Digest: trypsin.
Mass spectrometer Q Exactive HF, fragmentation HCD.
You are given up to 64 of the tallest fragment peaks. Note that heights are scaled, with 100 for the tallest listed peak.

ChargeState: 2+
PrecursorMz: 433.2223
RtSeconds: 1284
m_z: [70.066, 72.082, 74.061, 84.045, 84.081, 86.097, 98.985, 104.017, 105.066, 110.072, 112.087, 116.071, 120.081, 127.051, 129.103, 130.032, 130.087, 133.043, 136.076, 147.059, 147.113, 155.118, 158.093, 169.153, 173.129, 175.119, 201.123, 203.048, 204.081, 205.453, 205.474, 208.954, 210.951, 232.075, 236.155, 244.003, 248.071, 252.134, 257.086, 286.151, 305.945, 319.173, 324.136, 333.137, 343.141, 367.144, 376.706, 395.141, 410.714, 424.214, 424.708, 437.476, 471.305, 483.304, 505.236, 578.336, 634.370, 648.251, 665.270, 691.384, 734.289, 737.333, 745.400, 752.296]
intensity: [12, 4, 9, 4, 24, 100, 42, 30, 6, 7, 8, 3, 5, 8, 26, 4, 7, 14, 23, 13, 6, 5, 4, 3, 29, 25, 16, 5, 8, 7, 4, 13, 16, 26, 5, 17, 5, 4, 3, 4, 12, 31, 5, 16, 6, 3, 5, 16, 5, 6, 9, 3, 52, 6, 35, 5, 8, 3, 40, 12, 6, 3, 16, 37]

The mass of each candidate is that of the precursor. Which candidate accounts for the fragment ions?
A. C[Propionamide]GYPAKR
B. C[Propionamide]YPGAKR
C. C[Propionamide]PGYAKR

Option A, C[Propionamide]GYPAKR. Totals of matched b and y ions: 7 for A, 2 for B and 2 for C.

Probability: 0.90
Ion assignments: 175.119 [y1+]; 471.305 [y4+]; 236.155 [y4++]; 634.370 [y5+]; 691.384 [y6+]; 232.075 [b2+]; 395.141 [b3+]; 158.093 [y1-NH3+]; 147.059 [a1+]; 204.081 [a2+]; 367.144 [a3+]; 424.214 [p-H2O++]; 424.708 [p-NH3++]; 70.066 [immonium P]; 84.081 [immonium K-NH3]; 112.087 [immonium R-NH3]; 136.076 [immonium Y]